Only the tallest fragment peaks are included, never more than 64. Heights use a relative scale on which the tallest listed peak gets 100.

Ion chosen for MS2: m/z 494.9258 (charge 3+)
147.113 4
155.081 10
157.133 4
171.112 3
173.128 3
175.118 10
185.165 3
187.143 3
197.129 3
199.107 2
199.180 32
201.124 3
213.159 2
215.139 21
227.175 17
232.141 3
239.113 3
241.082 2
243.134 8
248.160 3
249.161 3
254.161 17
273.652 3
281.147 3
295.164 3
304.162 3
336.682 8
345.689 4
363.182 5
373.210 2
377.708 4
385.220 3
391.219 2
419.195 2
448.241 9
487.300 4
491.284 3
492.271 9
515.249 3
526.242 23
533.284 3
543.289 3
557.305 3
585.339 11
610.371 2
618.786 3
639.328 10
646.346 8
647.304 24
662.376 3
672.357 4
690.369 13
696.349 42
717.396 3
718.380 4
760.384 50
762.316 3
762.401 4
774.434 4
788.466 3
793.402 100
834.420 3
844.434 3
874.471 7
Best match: RPHTPTPGIYMGR 99%
Mods: none; Elemental formula: C65H103N21O17S; Share of listed intensity explained: 50%; Protein: Transformer-2 protein homolog beta (TRA2B, P62995); Location: 198-210; Organism: Homo sapiens
Marked peaks: y7 = 793.402 | y6 = 696.349 | y4 = 526.242 | b2 = 254.161 | b6 = 690.369 | y5 = 639.328 | PG internal = 155.081 | y1 = 175.118 | b4 = 492.271 | b6-H2O++ = 336.682 | y3 = 363.182 | b6-H2O = 672.357 | b6++ = 345.689 | y2 = 232.141 | HT internal = 239.113 | b8 = 844.434 | b5++ = 295.164 | GI internal = 171.112 | a6 = 662.376 | TP internal = 199.107 | b3 = 391.219 | b3-H2O = 373.210

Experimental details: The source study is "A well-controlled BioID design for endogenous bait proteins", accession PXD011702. The sample was taken from Homo sapiens. Recorded for this sample: strain: HCT116; material: cells; treatment: doxorubicin and biotin; dose: doxorubicin 1 µM; biotin 50 µM; time: 24 h; medium: McCoy's 5A with dialyzed FBS; extract: streptavidin enrichment of biotinylated proteins. Proteins were proteolysed with trypsin. Instrument: Q Exactive. Processing: isotope clusters collapsed and converted to charge 1; other peaks left as measured.